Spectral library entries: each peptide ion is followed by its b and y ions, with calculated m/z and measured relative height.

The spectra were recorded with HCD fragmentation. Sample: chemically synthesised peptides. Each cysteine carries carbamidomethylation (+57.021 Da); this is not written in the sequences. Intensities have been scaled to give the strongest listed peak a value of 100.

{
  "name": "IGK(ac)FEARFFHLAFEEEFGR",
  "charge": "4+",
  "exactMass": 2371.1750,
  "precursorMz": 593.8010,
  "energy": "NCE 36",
  "ions": [[171.113,9,"b2"],[175.119,11,"y1"],[232.140,13,"y2"],[341.218,13,"b3"],[379.209,36,"y3"],[380.206,3,"b9 3+"],[425.893,9,"b10 3+"],[496.272,4,"b8 2+"],[508.251,32,"y4"],[569.806,2,"b9 2+"],[617.796,4,"y10 2+"],[637.294,53,"y5"],[638.335,59,"b10 2+"],[694.877,6,"b11 2+"],[730.396,8,"b12 2+"],[753.704,10,"y18 3+"],[766.337,47,"y6"],[844.468,2,"b7"],[878.434,21,"y14 2+"],[913.405,99,"y7"],[942.955,11,"y15 2+"],[984.442,100,"y8"],[991.536,4,"b8"],[1016.489,37,"y16 2+"],[1097.526,36,"y9"],[1138.604,28,"b9"],[1234.585,3,"y10"],[1275.663,2,"b10"]]
}

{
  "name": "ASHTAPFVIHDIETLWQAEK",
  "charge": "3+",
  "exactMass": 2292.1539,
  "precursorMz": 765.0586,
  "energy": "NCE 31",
  "ions": [[147.113,50,"y1"],[159.076,6,"b2"],[276.155,21,"y2"],[296.135,51,"b3"],[347.193,41,"y3"],[397.183,36,"b4"],[468.220,56,"b5"],[475.251,37,"y4"],[531.280,10,"b10 2+"],[588.793,52,"b11 2+"],[645.336,7,"b12 2+"],[661.330,52,"y5"],[685.341,84,"y11 2+"],[709.857,7,"b13 2+"],[712.341,49,"b7"],[741.883,10,"y12 2+"],[760.381,31,"b14 2+"],[774.414,24,"y6"],[811.410,50,"b8"],[816.923,16,"b15 2+"],[875.462,51,"y7"],[909.962,9,"b16 2+"],[913.478,79,"y15 2+"],[924.494,45,"b9"],[948.996,43,"y16 2+"],[999.520,45,"y17 2+"],[1004.505,58,"y8"],[1117.589,60,"y9"],[1232.616,100,"y10"],[1369.675,55,"y11"],[1482.759,8,"y12"]]
}

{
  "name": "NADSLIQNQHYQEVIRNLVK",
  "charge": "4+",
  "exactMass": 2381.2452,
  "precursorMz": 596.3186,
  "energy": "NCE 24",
  "ions": [[147.113,4,"y1"],[186.087,28,"b2"],[301.114,5,"b3"],[388.146,1,"b4"],[421.285,1,"y7 2+"],[501.230,2,"b5"],[547.634,2,"y13 3+"],[590.320,14,"y14 3+"],[628.015,48,"y15 3+"],[631.367,2,"y10 2+"],[665.709,17,"y16 3+"],[694.720,36,"y17 3+"],[699.896,4,"y11 2+"],[733.062,100,"y18 3+"],[756.741,17,"y19 3+"],[763.926,2,"y12 2+"],[820.947,10,"y13 2+"],[884.976,19,"y14 2+"],[941.518,9,"y15 2+"]]
}

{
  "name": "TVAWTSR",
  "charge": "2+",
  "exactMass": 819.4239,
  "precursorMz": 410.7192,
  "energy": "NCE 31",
  "ions": [[175.119,7,"y1"],[201.123,25,"b2"],[262.151,3,"y2"],[272.160,2,"b3"],[363.199,13,"y3"],[549.278,22,"y4"],[620.315,100,"y5"],[719.383,3,"y6"]]
}

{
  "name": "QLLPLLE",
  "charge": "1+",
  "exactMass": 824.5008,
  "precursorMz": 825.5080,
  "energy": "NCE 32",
  "ions": [[148.060,3,"y1"],[242.150,32,"b2"],[261.145,33,"y2"],[355.234,42,"b3"],[374.229,5,"y3"],[452.287,9,"b4"],[471.281,100,"y4"],[565.371,10,"b5"],[584.365,14,"y5"],[678.455,3,"b6"]]
}

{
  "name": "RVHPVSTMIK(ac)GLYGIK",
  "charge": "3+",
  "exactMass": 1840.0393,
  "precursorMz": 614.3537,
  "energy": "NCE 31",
  "ions": [[147.113,40,"y1"],[159.113,4,"y3 2+"],[245.648,7,"b4 2+"],[260.197,8,"y2"],[295.182,30,"b5 2+"],[317.218,19,"y3"],[389.222,39,"b7 2+"],[393.236,94,"b3"],[410.750,9,"y7 2+"],[454.742,7,"b8 2+"],[480.282,23,"y4"],[589.357,19,"b5"],[593.366,6,"y5"],[624.848,19,"b11 2+"],[650.387,86,"y6"],[676.389,9,"b6"],[777.437,31,"b7"],[820.493,100,"y7"],[908.477,33,"b8"],[933.577,55,"y8"],[1021.561,19,"b9"],[1064.617,19,"y9"],[1165.665,8,"y10"],[1252.697,36,"y11"]]
}